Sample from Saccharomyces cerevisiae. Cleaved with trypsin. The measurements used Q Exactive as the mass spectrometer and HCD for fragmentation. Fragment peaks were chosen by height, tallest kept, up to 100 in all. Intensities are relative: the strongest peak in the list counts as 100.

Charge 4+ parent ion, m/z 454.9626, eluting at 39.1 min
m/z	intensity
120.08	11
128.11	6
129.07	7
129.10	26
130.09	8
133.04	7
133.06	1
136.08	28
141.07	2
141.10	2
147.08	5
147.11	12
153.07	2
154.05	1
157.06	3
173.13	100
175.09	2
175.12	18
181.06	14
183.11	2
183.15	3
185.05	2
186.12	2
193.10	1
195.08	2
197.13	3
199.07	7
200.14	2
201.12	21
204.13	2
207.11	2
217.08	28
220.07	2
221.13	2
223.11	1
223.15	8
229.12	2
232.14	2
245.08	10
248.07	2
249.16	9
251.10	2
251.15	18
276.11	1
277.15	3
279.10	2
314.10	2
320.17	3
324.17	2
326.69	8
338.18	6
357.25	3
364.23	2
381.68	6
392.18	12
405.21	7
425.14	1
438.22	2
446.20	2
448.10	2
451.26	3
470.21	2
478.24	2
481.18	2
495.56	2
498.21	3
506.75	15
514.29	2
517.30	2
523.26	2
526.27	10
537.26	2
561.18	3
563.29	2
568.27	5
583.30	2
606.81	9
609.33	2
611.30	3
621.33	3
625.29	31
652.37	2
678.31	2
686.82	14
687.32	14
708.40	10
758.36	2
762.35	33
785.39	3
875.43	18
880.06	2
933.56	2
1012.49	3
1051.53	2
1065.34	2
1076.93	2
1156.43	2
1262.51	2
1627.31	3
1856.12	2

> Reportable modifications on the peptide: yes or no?
Yes: carbamidomethylation on C5.

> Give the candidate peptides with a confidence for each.
SLDEC(+57.02)SLHLHGYTER (almost certain, 99%)

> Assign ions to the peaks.
| m/z | ion |
|---|---|
| 133.04 | imm. C(cam) |
| 136.08 | imm. Y |
| 173.13 | a2 |
| 175.12 | y1 |
| 183.11 | b2-H2O |
| 201.12 | b2 |
| 217.08 | int. DE-CO |
| 220.07 | int. C(+57.02)S-CO |
| 223.15 | int. LH-CO |
| 229.12 | int. LD |
| 245.08 | int. DE |
| 248.07 | int. C(+57.02)S |
| 251.15 | int. LH |
| 320.17 | int. SLH-H2O |
| 338.18 | int. SLH |
| 364.23 | int. LHL |
| 381.68 | y6²⁺ |
| 405.21 | y3 |
| 438.22 | y7²⁺ |
| 451.26 | int. SLHL |
| 498.21 | int. C(+57.02)SLH |
| 506.75 | y8²⁺ |
| 563.29 | y9²⁺ |
| 568.27 | y4 |
| 606.81 | y10²⁺ |
| 625.29 | y5 |
| 678.31 | y11-NH3²⁺ |
| 686.82 | y11²⁺ |
| 687.32 | y11²⁺ iso1 |
| 762.35 | y6 |
| 875.43 | y7 |
| 1012.49 | y8 |

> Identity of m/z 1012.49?
The signal at m/z 1012.49 corresponds to y8, namely the last 8 residues (HLHGYTER), charge 1+.